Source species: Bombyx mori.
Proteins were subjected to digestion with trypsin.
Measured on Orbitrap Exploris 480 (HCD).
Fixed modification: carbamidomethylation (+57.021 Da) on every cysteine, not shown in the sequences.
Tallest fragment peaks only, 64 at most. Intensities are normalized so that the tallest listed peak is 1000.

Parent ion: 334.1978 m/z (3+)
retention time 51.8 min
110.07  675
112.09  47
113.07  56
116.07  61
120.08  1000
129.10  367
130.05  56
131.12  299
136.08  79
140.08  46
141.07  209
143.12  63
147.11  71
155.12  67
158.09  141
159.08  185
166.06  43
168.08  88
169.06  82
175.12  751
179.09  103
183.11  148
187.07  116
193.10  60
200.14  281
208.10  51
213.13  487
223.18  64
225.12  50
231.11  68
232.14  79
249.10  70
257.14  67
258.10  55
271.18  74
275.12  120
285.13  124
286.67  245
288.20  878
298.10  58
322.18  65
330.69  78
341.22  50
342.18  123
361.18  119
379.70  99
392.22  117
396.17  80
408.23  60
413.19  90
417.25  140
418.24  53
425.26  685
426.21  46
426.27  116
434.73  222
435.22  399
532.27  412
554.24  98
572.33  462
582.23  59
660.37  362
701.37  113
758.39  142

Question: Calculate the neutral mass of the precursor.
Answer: With 1.00728 as the proton mass, (m/z − 1.00728) × 3 = 999.572 Da.

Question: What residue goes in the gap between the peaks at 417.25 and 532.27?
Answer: The spacing of 115.02 matches aspartate (D), whose residue mass is 115.03.

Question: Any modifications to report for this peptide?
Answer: No reportable modification.

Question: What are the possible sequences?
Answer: LNLKDEIR (prob. 0.95)

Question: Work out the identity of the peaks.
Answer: 112.09 R-NH3 immonium, 158.09 y1-NH3, 175.12 y1, 200.14 a2, 271.18 y2-NH3, 288.20 y2, 322.18 y5-NH3++, 330.69 y5++, 341.22 b3, 417.25 y3, 532.27 y4, 660.37 y5